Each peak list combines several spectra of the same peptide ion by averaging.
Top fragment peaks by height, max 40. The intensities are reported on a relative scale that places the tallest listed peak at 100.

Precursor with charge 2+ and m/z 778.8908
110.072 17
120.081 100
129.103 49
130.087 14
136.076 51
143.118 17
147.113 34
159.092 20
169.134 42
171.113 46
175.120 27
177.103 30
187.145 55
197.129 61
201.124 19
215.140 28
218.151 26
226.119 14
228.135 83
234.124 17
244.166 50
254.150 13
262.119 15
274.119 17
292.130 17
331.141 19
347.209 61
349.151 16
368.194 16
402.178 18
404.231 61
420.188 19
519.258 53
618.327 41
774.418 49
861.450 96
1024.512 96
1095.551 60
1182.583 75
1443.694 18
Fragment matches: 147.113 is y1+ | 218.151 is y2+ | 404.231 is y3+ | 519.258 is y4+ | 618.327 is y5+ | 774.418 is y7+ | 861.450 is y8+ | 1024.512 is y9+ | 1095.551 is y10+ | 1182.583 is y11+ | 1443.694 is y14+ | 171.113 is b2+ | 228.135 is b3+ | 129.103 is y1-H2O+ | 130.087 is y1-NH3+ | 201.124 is y2-NH3+ | 143.118 is a2+ | 262.119 is internal GGF | 274.119 is internal GFS-H2O | 292.130 is internal GFS | 349.151 is internal GGFS | 120.081 is imm F | 136.076 is imm Y | 159.092 is imm W
Matches: {"IGGFSAYSGVVDWAK": "99%"}
Calculated monoisotopic mass: 1555.7671 Da
Residues the ladder does not order: G9-V10

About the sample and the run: This one is from Escherichia coli. Fragmentation method: HCD.